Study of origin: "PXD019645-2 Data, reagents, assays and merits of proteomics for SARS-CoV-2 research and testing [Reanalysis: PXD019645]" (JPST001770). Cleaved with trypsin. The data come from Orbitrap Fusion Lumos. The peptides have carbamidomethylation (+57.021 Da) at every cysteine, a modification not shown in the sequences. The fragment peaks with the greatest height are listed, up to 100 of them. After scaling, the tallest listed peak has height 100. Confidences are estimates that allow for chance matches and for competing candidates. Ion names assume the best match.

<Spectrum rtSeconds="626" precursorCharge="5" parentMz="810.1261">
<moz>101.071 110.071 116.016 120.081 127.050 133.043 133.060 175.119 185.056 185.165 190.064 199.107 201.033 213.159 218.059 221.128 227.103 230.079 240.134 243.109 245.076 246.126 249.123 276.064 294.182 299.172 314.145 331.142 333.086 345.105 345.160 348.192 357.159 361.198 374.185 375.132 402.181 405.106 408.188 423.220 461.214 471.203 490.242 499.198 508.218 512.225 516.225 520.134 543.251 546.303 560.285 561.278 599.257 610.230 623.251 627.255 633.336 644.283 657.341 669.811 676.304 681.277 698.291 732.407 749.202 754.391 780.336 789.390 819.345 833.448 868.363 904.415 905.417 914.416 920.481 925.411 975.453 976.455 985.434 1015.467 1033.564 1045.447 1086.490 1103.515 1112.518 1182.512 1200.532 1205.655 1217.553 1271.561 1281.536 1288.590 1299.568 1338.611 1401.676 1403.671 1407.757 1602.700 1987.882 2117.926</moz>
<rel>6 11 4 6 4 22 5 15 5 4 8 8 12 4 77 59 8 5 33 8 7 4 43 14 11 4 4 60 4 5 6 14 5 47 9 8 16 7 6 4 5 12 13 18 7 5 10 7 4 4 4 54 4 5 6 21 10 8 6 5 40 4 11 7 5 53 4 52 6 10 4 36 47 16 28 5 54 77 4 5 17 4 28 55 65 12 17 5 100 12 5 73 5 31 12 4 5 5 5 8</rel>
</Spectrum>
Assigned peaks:
294.18	y2 +FK
423.22	y3 +E
560.29	y4 +H
657.34	y5 +P
754.39	y6 +P
914.42	y7 +C
1015.47	y8 +T
1112.52	y9 +P
1338.61	y11 +PE
669.81	y11(2+)
925.41	y15(2+)
2117.93	y17 +MH
249.12	b2 +TF
348.19	b3 +V
508.22	b4 +C
623.25	b5 +D
543.25	y4-NH3
780.34	y13-NH3(2+)
985.43	y16-NH3(2+)
221.13	a2
230.08	int(GDG)
333.09	int(DCG)
345.11	int(DND)
375.13	int(VCD)
405.11	int(CDE)
461.21	int(PPHE)
512.23	int(LCHT)
520.13	int(CDED)
110.07	imm. H
120.08	imm. F
133.04	imm. C(cam)
Top hit: TFVCDEDNDCGDGSDELMHLCHTPEPTCPPHEFK, 90%
Mods: only the fixed ones
Molecular formula: C167H244N46O62S5
Theoretical neutral mass: 4045.5958 Da
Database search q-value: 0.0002
Residues whose order the peaks leave open: T1-F2, E6-L17, M18-H19, L20-T23, P24-E25, F33-K34